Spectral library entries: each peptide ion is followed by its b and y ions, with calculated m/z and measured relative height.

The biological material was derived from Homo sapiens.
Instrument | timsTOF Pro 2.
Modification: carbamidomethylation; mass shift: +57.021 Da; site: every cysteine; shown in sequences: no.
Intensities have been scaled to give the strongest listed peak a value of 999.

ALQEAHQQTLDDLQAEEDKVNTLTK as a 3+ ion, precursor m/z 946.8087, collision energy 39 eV
<pre>
Mz 442.230 Int 440 b4
Mz 462.292 Int 75 y4
Mz 513.267 Int 465 b5
Mz 576.335 Int 339 y5
Mz 618.304 Int 270 b11(2+)
Mz 624.328 Int 302 y11(2+)
Mz 650.326 Int 101 b6
Mz 675.818 Int 999 b12(2+)
Mz 778.384 Int 459 b7
Mz 796.389 Int 434 b14(2+)
Mz 802.412 Int 276 y14(2+)
Mz 803.499 Int 327 y7
Mz 831.908 Int 672 b15(2+)
Mz 906.443 Int 289 b8
Mz 918.525 Int 289 y8
Mz 966.992 Int 201 y17(2+)
Mz 1031.021 Int 540 y18(2+)
Mz 1095.050 Int 314 y19(2+)
Mz 1132.046 Int 377 b20(2+)
Mz 1163.580 Int 490 y20(2+)
Mz 1176.611 Int 427 y10
Mz 1199.098 Int 396 y21(2+)
Mz 1235.601 Int 163 b11
Mz 1247.648 Int 314 y11
Mz 1463.713 Int 245 b13
</pre>

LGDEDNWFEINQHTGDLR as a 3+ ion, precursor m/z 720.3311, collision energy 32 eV
<pre>
Mz 286.140 Int 472 b3
Mz 288.203 Int 472 y2
Mz 413.712 Int 582 y7(2+)
Mz 415.182 Int 456 b4
Mz 527.275 Int 724 y9(2+)
Mz 530.209 Int 818 b5
Mz 561.299 Int 417 y5
Mz 591.797 Int 928 y10(2+)
Mz 644.252 Int 480 b6
Mz 665.331 Int 503 y11(2+)
Mz 698.358 Int 999 y6
Mz 758.371 Int 212 y12(2+)
Mz 815.392 Int 543 y13(2+)
Mz 826.417 Int 299 y7
Mz 830.332 Int 566 b7
Mz 872.906 Int 464 y14(2+)
Mz 936.395 Int 959 b16(2+)
Mz 940.460 Int 448 y8
Mz 977.400 Int 511 b8
Mz 994.940 Int 157 y16(2+)
Mz 1023.451 Int 739 y17(2+)
Mz 1053.544 Int 370 y9
</pre>

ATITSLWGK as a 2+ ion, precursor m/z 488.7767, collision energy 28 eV
<pre>
Mz 390.214 Int 360 y3
Mz 503.298 Int 285 y4
Mz 587.340 Int 586 b6
Mz 590.330 Int 541 y5
Mz 691.377 Int 774 y6
Mz 773.419 Int 428 b7
Mz 804.461 Int 323 y7
Mz 830.441 Int 203 b8
Mz 905.509 Int 999 y8
</pre>

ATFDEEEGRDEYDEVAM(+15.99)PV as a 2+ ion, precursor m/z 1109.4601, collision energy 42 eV
<pre>
Mz 215.139 Int 636 y2
Mz 362.174 Int 91 y3
Mz 433.212 Int 999 y4
Mz 564.230 Int 396 b5
Mz 776.349 Int 561 y7
Mz 822.315 Int 388 b7
Mz 1442.571 Int 405 b12
</pre>

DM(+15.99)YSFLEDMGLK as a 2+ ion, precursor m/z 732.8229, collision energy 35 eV
<pre>
Mz 263.070 Int 434 b2
Mz 317.218 Int 342 y3
Mz 426.133 Int 92 b3
Mz 448.259 Int 381 y4
Mz 513.165 Int 302 b4
Mz 563.286 Int 999 y5
Mz 692.328 Int 677 y6
Mz 773.317 Int 197 b6
Mz 805.412 Int 598 y7
Mz 952.481 Int 421 y8
Mz 1039.513 Int 335 y9
Mz 1148.427 Int 66 b9
Mz 1202.576 Int 355 y10
</pre>

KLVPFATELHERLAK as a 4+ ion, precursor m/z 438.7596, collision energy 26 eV
<pre>
Mz 341.255 Int 521 b3
Mz 377.222 Int 760 y6(2+)
Mz 433.764 Int 901 y7(2+)
Mz 438.307 Int 966 b4
Mz 487.335 Int 130 y4
Mz 498.285 Int 923 y8(2+)
Mz 548.809 Int 923 y9(2+)
Mz 584.328 Int 999 y10(2+)
Mz 585.376 Int 619 b5
Mz 616.378 Int 597 y5
Mz 633.348 Int 695 b11(2+)
Mz 656.413 Int 369 b6
Mz 657.862 Int 825 y11(2+)
Mz 753.437 Int 619 y6
Mz 803.459 Int 228 b14(2+)
Mz 866.521 Int 662 y7
Mz 995.563 Int 141 y8
</pre>

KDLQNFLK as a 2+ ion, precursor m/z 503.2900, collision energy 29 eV
<pre>
Mz 244.129 Int 317 b2
Mz 407.265 Int 327 y3
Mz 485.272 Int 87 b4
Mz 521.308 Int 213 y4
Mz 599.315 Int 330 b5
Mz 649.367 Int 259 y5
Mz 746.383 Int 255 b6
Mz 762.451 Int 482 y6
Mz 859.467 Int 298 b7
Mz 877.478 Int 999 y7
</pre>

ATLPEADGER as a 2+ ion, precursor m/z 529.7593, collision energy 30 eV
<pre>
Mz 361.183 Int 104 y3
Mz 476.210 Int 47 y4
Mz 547.247 Int 159 y5
Mz 676.290 Int 313 y6
Mz 698.336 Int 64 b7
Mz 773.342 Int 999 y7
Mz 886.427 Int 85 y8
Mz 987.474 Int 47 y9
</pre>

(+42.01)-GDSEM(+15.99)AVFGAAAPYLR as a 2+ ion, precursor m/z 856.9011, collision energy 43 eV
<pre>
Mz 431.141 Int 78 b4
Mz 548.319 Int 549 y4
Mz 578.176 Int 500 b5
Mz 619.356 Int 649 y5
Mz 649.213 Int 949 b6
Mz 690.393 Int 442 y6
Mz 748.282 Int 757 b7
Mz 761.430 Int 528 y7
Mz 818.452 Int 492 y8
Mz 895.350 Int 335 b8
Mz 952.372 Int 285 b9
Mz 965.520 Int 999 y9
Mz 1023.409 Int 164 b10
Mz 1064.589 Int 471 y10
Mz 1094.446 Int 171 b11
Mz 1135.626 Int 200 y11
</pre>

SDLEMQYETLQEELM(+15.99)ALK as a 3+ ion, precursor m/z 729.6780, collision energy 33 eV
<pre>
Mz 260.197 Int 230 y2
Mz 316.150 Int 142 b3
Mz 445.193 Int 206 b4
Mz 478.269 Int 375 y4
Mz 489.252 Int 253 y8(2+)
Mz 545.794 Int 287 y9(2+)
Mz 576.233 Int 213 b5
Mz 591.353 Int 189 y5
Mz 596.318 Int 216 y10(2+)
Mz 660.839 Int 216 y11(2+)
Mz 704.292 Int 452 b6
Mz 720.396 Int 543 y6
Mz 742.371 Int 432 y12(2+)
Mz 806.400 Int 331 y13(2+)
Mz 849.439 Int 908 y7
Mz 867.355 Int 378 b7
Mz 871.921 Int 290 y14(2+)
Mz 936.442 Int 209 y15(2+)
Mz 977.497 Int 999 y8
Mz 992.984 Int 84 y16(2+)
Mz 996.398 Int 240 b8
Mz 1090.581 Int 189 y9
Mz 1097.446 Int 149 b9
Mz 1191.629 Int 182 y10
Mz 1210.530 Int 105 b10
Mz 1320.672 Int 74 y11
Mz 1467.631 Int 95 b12
Mz 1483.735 Int 192 y12
</pre>